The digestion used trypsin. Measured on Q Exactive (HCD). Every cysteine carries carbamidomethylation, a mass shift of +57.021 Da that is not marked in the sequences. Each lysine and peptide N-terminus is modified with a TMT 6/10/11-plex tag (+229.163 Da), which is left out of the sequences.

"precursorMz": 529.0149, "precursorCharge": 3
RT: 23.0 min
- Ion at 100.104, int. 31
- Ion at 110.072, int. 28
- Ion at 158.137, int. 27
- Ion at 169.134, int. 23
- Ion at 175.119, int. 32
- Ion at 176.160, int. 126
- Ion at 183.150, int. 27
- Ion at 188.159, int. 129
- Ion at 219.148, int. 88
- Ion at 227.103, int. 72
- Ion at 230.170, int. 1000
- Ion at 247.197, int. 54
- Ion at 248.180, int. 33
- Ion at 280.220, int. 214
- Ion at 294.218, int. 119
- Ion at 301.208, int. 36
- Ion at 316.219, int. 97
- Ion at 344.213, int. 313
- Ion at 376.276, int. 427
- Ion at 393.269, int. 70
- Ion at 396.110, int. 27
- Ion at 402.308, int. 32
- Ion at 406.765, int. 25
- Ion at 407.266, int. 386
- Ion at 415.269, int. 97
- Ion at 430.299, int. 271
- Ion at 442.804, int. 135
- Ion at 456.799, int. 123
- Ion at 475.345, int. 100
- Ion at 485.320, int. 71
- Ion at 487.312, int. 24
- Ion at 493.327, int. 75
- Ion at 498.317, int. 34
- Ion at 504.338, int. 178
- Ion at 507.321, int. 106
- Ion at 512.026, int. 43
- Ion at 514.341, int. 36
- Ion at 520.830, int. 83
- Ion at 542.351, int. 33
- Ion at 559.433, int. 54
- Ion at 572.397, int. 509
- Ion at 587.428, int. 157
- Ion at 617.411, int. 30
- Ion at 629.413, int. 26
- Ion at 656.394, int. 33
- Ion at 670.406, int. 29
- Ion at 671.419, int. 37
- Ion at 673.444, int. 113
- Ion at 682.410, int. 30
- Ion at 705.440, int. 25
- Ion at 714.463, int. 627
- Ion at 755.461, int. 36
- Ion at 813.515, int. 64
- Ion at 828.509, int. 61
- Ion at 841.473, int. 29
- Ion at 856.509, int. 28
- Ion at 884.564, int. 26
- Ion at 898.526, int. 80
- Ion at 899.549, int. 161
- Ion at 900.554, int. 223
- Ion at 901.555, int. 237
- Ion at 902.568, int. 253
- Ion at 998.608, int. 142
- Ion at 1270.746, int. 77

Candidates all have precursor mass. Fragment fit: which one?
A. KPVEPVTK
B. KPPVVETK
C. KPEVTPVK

C, which is KPEVTPVK.

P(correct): 99%
Peaks accounted for:
mz,ion
230.170,tag ion
294.218,b1^2
376.276,y1
407.266,b3^2
456.799,b4^2
475.345,y2
498.317,b5-H2O^2
507.321,b5^2
559.433,a1
572.397,y3
587.428,b1
673.444,y4
813.515,b3
901.555,y6
998.608,y7